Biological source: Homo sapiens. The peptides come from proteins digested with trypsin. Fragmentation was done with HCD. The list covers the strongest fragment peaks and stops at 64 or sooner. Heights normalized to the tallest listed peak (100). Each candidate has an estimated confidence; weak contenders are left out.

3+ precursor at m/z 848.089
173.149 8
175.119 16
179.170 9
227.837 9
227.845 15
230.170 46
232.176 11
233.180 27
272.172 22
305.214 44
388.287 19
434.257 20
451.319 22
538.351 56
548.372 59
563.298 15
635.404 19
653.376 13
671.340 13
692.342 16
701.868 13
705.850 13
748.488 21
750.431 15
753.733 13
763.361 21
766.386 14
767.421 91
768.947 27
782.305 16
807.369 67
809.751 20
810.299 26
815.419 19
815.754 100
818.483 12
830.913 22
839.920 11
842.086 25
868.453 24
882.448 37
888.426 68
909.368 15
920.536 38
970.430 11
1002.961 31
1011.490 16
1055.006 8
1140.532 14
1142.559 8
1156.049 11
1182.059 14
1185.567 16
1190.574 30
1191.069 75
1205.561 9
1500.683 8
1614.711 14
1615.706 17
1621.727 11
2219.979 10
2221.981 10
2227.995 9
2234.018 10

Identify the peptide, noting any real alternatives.
1) (tmtpro)-EEEDYK(tmtpro)EEN(deam)NDSK(tmtpro), 0.99

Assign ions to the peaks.
305.21 [tag ion] | 434.26 [b1] | 451.32 [y1] | 538.35 [y2] | 563.30 [b2] | 653.38 [y3] | 692.34 [b3] | 701.87 [b6++] | 766.39 [b7++] | 767.42 [y4] | 807.37 [b4] | 830.91 [b8++] | 842.09 [precursor-H2O+++] | 868.45 [y9++] | 882.45 [y5] | 888.43 [b9++] | 970.43 [b5] | 1002.96 [b11++] | 1011.49 [y6] | 1055.01 [y12++] | 1140.53 [y7]

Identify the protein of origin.
Ribosome biogenesis protein BMS1 homolog (BMS1, Q14692), residues 647 to 659.

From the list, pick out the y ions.
y1, y2, y3, y4, y5, y6, y7, y9 and y12.

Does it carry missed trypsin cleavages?
The number of missed sites is 1: after K6.